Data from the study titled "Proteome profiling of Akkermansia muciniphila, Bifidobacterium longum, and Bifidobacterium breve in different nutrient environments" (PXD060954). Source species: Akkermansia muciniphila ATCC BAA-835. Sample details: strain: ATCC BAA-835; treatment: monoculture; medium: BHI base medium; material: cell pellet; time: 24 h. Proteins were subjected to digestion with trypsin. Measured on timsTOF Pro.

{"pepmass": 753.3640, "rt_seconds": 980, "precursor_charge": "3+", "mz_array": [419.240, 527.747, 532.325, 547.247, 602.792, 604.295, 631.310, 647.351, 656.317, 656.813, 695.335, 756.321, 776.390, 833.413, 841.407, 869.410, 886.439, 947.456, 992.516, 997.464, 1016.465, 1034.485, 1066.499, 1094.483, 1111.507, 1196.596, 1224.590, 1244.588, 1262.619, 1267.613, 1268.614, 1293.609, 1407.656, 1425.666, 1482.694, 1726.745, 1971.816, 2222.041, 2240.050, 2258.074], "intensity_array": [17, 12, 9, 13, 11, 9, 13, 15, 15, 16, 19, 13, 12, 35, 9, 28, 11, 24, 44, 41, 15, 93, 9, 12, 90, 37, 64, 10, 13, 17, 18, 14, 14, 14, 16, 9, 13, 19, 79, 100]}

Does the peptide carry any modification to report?
None.

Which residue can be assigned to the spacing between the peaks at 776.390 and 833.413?
Between the peaks lies a gap of 57.023, matching glycine (G), for which the residue mass is 57.021.

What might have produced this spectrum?
TTTNHSGGIQGGISNGEDILMR
Match confidence: firm, 99%

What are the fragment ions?
y3 (419.24); b11(2+) (527.75); y4 (532.33); b12-H2O(2+) (547.25); y11(2+) (602.79); y12(2+) (631.31); y5 (647.35); b14(2+) (656.32); b14(2+) M+1 (656.81); y13(2+) (695.34); b8 (756.32); y6 (776.39); y7 (833.41); a9 (841.41); b9 (869.41); y8 (947.46); b10 (997.46); y9-H2O (1016.47); y9 (1034.49); b12-NH3 (1094.48); b12 (1111.51); a13 (1196.60); b13 (1224.59); y12-NH3 (1244.59); b14-H2O (1293.61); b15-H2O (1407.66); b15 (1425.67); b16 (1482.69); b18 (1726.75); parent (2258.07)

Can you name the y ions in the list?
y3, y4, y5, y6, y7, y8, y9, y11, y12 and y13.

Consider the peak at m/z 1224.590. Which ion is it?
For m/z 1224.590, the assignment is b13: the first 13 residues (TTTNHSGGIQGGI), charge 1+.

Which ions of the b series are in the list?
b8, b9, b10, b11, b12, b13, b14, b15, b16 and b18.